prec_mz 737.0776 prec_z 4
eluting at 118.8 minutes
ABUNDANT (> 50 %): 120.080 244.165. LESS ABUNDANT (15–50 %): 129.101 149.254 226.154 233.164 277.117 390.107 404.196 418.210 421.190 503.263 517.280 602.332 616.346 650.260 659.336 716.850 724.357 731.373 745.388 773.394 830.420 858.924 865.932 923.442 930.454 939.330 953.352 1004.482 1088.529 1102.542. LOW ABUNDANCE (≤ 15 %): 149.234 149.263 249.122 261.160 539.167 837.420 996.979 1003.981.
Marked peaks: 120.080 [immonium F], 129.101 [y1-H2O], 226.154 [y2-H2O], 233.164 [a2], 244.165 [y2], 249.122 [internal EF-CO], 261.160 [b2], 277.117 [internal EF], 390.107 [internal C(+57.02)ND], 418.210 [y3], 421.190 [b3], 517.280 [y4], 616.346 [y5], 650.260 [b5], 745.388 [y6], 837.420 [y14++], 865.932 [y15++], 930.454 [y16++], 939.330 [b7], 1003.981 [y17++], 1004.482 [y17++ isotope], 1102.542 [y9]
Suggested sequence: IFC(+57.02)NDC(+57.02)EFEGNLDTKDELEVVC(+71.04)PK (fairly high)
Calculated monoisotopic mass: 2944.2929 Da
Intensity explained: 60%
Bonds covered: 13 of 23
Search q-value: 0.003
Source protein: Hydrogenase maturation factor HypA (hypA, Q6M0H0)
Organism: Methanococcus maripaludis
Precursor neutral mass: 2944.281 Da

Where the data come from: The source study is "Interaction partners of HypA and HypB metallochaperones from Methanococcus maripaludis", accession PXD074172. The sample was obtained from Methanococcus maripaludis. Sample details: material: Strep-Tactin affinity-purified protein complexes. The proteins underwent trypsin digestion. The experiment used Orbitrap Fusion Lumos as its mass spectrometer.